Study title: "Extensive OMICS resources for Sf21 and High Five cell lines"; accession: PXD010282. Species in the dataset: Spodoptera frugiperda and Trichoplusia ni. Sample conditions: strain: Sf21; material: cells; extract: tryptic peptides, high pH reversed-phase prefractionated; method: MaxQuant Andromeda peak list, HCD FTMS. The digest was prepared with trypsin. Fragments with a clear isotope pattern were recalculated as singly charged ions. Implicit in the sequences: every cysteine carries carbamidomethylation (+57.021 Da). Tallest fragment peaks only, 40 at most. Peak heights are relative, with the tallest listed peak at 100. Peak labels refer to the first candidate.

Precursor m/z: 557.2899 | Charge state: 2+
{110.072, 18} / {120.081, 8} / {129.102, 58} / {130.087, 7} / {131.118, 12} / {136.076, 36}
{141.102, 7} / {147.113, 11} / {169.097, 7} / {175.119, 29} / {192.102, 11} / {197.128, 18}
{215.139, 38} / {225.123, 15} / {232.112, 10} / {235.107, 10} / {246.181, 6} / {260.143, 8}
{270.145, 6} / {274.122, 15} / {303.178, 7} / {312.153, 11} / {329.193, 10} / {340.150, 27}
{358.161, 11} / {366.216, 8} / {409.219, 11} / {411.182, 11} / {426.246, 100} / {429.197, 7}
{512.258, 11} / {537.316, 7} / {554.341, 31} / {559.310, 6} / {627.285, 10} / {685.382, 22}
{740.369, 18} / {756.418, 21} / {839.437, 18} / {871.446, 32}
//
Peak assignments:
mz,ion
175.119,y1
329.193,y3
426.246,y4
554.341,y5
685.382,y6
756.418,y7
871.446,y8
358.161,b3
429.197,b4
409.219,y4-NH3
537.316,y5-NH3
225.123,b2-H2O
340.150,b3-H2O
215.139,a2
260.143,int MK
ID: ELDAMKPPGR - 0.99
Mods: none
Formula: C47H80N14O15S
Calculated monoisotopic mass: 1112.5648 Da
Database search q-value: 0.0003
Source protein: Uncharacterized protein LOC118277469 isoform X1 (LOC118277469, A0A9R0EX24)
Position in protein: 6796-6805
Species: Spodoptera frugiperda
Observed mass: 1112.565 Da